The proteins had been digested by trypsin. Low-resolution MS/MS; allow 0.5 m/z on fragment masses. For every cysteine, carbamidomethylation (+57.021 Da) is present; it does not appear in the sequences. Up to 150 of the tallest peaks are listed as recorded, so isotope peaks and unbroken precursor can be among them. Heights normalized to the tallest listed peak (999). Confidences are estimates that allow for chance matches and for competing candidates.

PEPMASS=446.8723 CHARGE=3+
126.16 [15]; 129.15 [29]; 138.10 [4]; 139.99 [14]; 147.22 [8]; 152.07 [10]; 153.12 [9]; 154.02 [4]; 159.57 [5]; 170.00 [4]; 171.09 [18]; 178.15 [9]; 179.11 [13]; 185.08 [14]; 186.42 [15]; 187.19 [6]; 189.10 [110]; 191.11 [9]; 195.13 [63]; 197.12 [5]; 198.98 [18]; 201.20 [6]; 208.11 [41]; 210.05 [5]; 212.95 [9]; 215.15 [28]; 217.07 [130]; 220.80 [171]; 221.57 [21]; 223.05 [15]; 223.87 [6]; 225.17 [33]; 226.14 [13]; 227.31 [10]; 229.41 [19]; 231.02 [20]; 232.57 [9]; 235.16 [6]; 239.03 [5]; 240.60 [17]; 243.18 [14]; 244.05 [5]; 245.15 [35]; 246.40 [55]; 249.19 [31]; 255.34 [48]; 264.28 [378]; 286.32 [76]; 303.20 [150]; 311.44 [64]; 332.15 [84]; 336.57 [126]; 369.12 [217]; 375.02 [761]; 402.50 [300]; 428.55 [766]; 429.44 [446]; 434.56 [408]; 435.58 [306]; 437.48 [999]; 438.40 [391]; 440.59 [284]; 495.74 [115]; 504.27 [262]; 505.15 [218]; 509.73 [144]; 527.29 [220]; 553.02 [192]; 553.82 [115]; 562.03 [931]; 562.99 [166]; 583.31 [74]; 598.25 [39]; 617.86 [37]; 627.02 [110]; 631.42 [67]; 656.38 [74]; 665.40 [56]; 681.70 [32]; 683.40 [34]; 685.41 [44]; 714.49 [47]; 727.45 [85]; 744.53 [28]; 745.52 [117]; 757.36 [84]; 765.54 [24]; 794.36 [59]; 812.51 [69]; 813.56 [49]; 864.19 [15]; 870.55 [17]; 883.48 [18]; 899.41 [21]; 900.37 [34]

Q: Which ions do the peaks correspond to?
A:
303.20: y2
220.80: y3^2
527.29: y4
264.28: y4^2
656.38: y5
757.36: y6
504.27: y8^2
336.57: y8^3
562.03: y9^2
375.02: y9^3
217.07: b2
332.15: b3
683.40: b6
812.51: b7
899.41: b8
553.02: y9-H2O^2
665.40: b6-H2O
794.36: b7-H2O
509.73: b9-H2O^2
189.10: a2

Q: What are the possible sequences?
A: SEDHLTESHQR (prob. 0.99)